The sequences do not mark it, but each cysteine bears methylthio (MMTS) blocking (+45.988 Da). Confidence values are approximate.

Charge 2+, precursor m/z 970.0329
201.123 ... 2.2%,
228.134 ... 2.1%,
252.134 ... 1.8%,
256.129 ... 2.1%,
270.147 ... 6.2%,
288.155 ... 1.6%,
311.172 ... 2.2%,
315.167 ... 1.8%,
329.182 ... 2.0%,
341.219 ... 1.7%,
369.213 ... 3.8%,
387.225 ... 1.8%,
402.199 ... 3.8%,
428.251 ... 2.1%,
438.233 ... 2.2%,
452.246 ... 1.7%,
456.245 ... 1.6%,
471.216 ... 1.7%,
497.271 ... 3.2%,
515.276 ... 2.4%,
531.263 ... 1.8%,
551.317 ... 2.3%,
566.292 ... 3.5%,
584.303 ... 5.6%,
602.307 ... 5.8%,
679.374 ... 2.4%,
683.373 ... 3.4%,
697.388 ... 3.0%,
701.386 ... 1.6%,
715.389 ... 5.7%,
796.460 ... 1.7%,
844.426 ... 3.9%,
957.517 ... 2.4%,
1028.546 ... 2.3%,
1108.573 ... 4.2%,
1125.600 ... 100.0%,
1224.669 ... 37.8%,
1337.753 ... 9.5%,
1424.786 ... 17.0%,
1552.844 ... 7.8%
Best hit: ISSVQSIVPALEIANQNR
Conf.: almost certain
Next best: none close
Formula: C83H143N25O28; Theoretical neutral mass: 1938.0534 Da; Mass error: -1.1 ppm; Explained intensity: 72%; Cleavages seen: 10 of 17; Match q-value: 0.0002; Order taken from the database: I1-S2, S6-V8, E12-I13, N15-R18
Labelled peaks:
y(4)	531.263
y(7)	844.426
y(8)	957.517
y(9)	1028.546
y(10)	1125.600
y(13)	1424.786
y(14)	1552.844
b(2)	201.123
b(3)	288.155
b(4)	387.225
b(5)	515.276
b(13)	1337.753
y(10)-NH3	1108.573
b(3)-H2O	270.147
b(4)-H2O	369.213
b(5)-H2O	497.271
b(6)-H2O	584.303
b(7)-H2O	697.388
b(8)-H2O	796.460
internal-VQ	228.134
internal-QSI-H2O	311.172
internal-SVQ	315.167
internal-QSI	329.182
internal-SSVQ	402.199
internal-VQSI	428.251

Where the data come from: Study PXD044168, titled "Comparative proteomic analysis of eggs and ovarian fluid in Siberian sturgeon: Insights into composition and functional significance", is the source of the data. The sample analysed here came from Acipenser baerii. Proteins were proteolysed with trypsin. The measurements were made on Orbitrap Exploris 480.